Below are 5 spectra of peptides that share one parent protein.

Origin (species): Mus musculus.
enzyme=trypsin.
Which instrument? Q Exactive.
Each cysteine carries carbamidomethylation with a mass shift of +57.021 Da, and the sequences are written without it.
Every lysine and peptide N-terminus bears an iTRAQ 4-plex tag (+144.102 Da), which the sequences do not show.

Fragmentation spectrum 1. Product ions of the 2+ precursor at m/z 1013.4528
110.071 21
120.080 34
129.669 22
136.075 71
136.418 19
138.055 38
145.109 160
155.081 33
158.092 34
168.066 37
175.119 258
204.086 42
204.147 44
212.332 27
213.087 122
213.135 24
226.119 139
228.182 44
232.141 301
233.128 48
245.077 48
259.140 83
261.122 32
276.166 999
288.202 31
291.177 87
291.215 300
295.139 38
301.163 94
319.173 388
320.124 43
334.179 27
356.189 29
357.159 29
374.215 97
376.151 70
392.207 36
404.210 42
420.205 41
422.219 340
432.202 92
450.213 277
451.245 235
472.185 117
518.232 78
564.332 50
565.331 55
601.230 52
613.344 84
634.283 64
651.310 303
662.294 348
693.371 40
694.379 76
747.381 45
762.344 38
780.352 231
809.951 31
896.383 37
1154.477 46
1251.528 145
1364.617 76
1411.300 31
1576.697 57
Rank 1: SSMPDLPGAMDEPYDTR (99%)
Interpreted peaks: 136.075 -> Y immonium | 145.109 -> cleaved tag | 155.081 -> int(PG) | 158.092 -> y1-NH3 | 175.119 -> y1 | 204.147 -> a1 | 213.087 -> int(PD) | 226.119 -> int(PGA) | 232.141 -> b1 | 233.128 -> int(PY-CO) | 245.077 -> int(DE) | 259.140 -> y2-NH3 | 261.122 -> int(PY) | 276.166 -> y2 | 291.177 -> a2 | 301.163 -> b2-H2O | 319.173 -> b2 | 357.159 -> int(PGAM) | 376.151 -> int(PYD) | 422.219 -> a3 | 432.202 -> b3-H2O | 450.213 -> b3 | 472.185 -> int(PGAMD) | 601.230 -> int(PGAMDE) | 634.283 -> y5-NH3 | 651.310 -> y5 | 662.294 -> b5 | 762.344 -> y6-H2O | 780.352 -> y6 | 1154.477 -> y10 | 1251.528 -> y11 | 1364.617 -> y12 | 1576.697 -> y14

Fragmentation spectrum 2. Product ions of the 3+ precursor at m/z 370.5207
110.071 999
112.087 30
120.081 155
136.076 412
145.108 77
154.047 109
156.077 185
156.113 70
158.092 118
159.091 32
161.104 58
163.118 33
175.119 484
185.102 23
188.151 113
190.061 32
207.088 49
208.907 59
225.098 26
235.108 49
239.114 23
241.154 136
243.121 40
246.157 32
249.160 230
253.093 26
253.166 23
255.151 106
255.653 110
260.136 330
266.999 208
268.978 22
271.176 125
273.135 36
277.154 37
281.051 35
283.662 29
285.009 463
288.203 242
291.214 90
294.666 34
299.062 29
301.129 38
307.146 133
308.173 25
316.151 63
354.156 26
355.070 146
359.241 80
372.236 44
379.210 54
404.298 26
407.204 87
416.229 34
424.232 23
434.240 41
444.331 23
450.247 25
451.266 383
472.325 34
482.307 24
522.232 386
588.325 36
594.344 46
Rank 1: DFDHYIR (99%)
Interpreted peaks: 110.071 -> H immonium | 112.087 -> R-NH3 immonium | 120.081 -> F immonium | 136.076 -> Y immonium | 145.108 -> cleaved tag | 158.092 -> y1-NH3 | 175.119 -> y1 | 225.098 -> int(DH-CO) | 249.160 -> int(YI-CO) | 253.093 -> int(DH) | 260.136 -> b1 | 271.176 -> y2-NH3 | 273.135 -> int(HY-CO) | 277.154 -> int(YI) | 288.203 -> y2 | 294.666 -> y4++ | 301.129 -> int(HY) | 379.210 -> a2 | 407.204 -> b2 | 434.240 -> y3-NH3 | 451.266 -> y3 | 522.232 -> b3 | 588.325 -> y4

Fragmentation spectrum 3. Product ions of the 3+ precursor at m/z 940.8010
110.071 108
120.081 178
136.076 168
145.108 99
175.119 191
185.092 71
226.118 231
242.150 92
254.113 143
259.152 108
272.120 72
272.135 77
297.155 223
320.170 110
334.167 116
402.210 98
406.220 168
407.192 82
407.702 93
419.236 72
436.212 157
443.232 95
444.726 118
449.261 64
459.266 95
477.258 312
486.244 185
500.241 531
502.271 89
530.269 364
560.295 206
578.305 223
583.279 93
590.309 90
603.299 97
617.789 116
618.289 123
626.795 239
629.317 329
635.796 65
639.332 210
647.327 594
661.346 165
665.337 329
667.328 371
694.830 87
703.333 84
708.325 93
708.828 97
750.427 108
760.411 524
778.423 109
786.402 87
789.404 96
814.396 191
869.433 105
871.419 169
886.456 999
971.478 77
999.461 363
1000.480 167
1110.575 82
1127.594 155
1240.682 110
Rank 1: EQQHFGQPSSYFLQLPQAMGLNR (99%)
Interpreted peaks: 110.071 -> H immonium | 120.081 -> F immonium | 136.076 -> Y immonium | 145.108 -> cleaved tag | 175.119 -> y1 | 185.092 -> int(PS) | 226.118 -> int(QP) | 242.150 -> int(LQ) | 272.135 -> y2-NH3 | 297.155 -> int(PQA) | 334.167 -> b4++ | 402.210 -> b2 | 407.702 -> b5++ | 436.212 -> b6++ | 459.266 -> y4 | 500.241 -> b7++ | 502.271 -> a3 | 530.269 -> b3 | 583.279 -> b9-H2O++ | 590.309 -> y5 | 626.795 -> b10-H2O++ | 635.796 -> b10++ | 639.332 -> a4 | 661.346 -> y6 | 667.328 -> b4 | 708.325 -> b11-H2O++ | 708.828 -> b11-H2O++ iso1 | 786.402 -> a5 | 789.404 -> y7 | 814.396 -> b5 | 869.433 -> y8-NH3 | 871.419 -> b6 | 886.456 -> y8 | 1110.575 -> y10-NH3 | 1127.594 -> y10 | 1240.682 -> y11

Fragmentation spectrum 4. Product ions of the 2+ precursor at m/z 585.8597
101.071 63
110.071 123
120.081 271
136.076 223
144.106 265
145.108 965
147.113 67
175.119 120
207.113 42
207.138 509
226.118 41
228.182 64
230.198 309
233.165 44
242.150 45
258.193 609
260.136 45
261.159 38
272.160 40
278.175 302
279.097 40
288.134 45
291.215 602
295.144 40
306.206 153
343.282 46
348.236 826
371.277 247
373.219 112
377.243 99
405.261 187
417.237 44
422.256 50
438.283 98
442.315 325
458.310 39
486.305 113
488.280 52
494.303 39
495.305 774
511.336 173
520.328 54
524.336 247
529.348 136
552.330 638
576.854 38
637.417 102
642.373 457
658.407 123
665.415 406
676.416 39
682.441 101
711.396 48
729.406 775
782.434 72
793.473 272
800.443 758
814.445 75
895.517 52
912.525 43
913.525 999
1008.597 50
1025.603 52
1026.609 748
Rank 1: ILASFFGK (99%)
Interpreted peaks: 120.081 -> F immonium | 145.108 -> cleaved tag | 230.198 -> a1 | 258.193 -> b1 | 272.160 -> int(LAS) | 291.215 -> y1 | 295.144 -> int(FF) | 343.282 -> a2 | 348.236 -> y2 | 371.277 -> b2 | 442.315 -> b3 | 495.305 -> y3 | 511.336 -> b4-H2O | 529.348 -> b4 | 576.854 -> precursor-H2O++ | 642.373 -> y4 | 658.407 -> b5-H2O | 676.416 -> b5 | 711.396 -> y5-H2O | 729.406 -> y5 | 782.434 -> y6-H2O | 800.443 -> y6 | 895.517 -> y7-H2O | 913.525 -> y7

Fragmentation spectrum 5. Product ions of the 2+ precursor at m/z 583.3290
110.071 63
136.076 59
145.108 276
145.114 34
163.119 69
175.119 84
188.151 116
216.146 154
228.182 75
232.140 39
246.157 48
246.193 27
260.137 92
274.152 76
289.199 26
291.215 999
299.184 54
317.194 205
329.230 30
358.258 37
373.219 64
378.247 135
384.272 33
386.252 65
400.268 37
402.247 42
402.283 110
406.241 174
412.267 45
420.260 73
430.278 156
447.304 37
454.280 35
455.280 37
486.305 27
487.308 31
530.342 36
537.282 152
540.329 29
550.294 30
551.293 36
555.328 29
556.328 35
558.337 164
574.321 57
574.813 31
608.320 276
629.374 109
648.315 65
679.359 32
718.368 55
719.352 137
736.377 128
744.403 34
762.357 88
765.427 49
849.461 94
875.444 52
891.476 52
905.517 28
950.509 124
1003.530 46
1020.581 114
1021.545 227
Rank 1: ATLQAMDK (99%)
Interpreted peaks: 145.108 -> cleaved tag | 188.151 -> a1 | 216.146 -> b1 | 289.199 -> a2 | 291.215 -> y1 | 299.184 -> b2-H2O | 317.194 -> b2 | 402.283 -> a3 | 406.241 -> y2 | 412.267 -> b3-H2O | 430.278 -> b3 | 530.342 -> a4 | 537.282 -> y3 | 540.329 -> b4-H2O | 558.337 -> b4 | 574.321 -> precursor-H2O++ | 574.813 -> precursor-NH3++ | 608.320 -> y4 | 629.374 -> b5 | 718.368 -> y5-H2O | 719.352 -> y5-NH3 | 736.377 -> y5 | 849.461 -> y6 | 875.444 -> b7 | 950.509 -> y7

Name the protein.
Kynurenine--oxoglutarate transaminase 1 (Kyat1, Q8BTY1).

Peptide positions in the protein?
ILASFFGK (75-82), EQQHFGQPSSYFLQLPQAMGLNR (295-317), SSMPDLPGAMDEPYDTR (349-365), DFDHYIR (392-398), ATLQAMDK (406-413).

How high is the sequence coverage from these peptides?
Coverage by residue: 63 of 424 (15%).